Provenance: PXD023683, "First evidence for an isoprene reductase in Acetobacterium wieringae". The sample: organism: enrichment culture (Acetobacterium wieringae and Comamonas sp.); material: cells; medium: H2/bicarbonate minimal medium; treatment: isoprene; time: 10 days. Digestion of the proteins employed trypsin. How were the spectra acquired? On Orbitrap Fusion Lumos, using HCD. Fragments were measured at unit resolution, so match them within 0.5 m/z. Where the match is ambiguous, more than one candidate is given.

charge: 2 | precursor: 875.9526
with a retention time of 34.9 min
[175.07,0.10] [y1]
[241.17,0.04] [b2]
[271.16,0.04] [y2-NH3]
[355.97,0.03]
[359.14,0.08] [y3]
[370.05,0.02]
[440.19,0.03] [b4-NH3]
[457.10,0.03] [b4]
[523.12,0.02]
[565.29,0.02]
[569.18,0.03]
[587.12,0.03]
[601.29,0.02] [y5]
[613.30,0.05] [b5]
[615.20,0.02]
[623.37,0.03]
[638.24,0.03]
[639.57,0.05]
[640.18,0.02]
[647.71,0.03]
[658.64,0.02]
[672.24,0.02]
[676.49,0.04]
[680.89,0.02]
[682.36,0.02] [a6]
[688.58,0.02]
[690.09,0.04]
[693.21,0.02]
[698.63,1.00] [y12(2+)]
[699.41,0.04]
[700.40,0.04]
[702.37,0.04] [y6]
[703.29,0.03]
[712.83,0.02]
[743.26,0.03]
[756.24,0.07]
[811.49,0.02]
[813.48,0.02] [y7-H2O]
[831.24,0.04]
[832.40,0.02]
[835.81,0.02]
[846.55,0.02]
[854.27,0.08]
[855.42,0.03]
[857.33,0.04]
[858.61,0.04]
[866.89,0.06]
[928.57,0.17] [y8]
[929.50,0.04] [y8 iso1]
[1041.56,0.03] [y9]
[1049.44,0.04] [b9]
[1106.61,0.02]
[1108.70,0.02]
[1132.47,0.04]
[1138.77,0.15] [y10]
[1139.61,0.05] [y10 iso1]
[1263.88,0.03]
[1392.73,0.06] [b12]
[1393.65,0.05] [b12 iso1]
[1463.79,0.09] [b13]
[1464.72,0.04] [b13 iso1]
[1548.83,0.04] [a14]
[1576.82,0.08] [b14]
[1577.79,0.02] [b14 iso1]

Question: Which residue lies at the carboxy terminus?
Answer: That is arginine (R).

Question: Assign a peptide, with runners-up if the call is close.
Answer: (-17.03)-QEDTRPLPETIEAIR (confidence 99%)

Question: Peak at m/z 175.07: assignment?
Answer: Ion: y1. m/z: 175.07. Corresponds to the last residue (R), charge 1+.

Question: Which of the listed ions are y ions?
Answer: y1, y3, y5, y6, y8, y9, y10 and y12.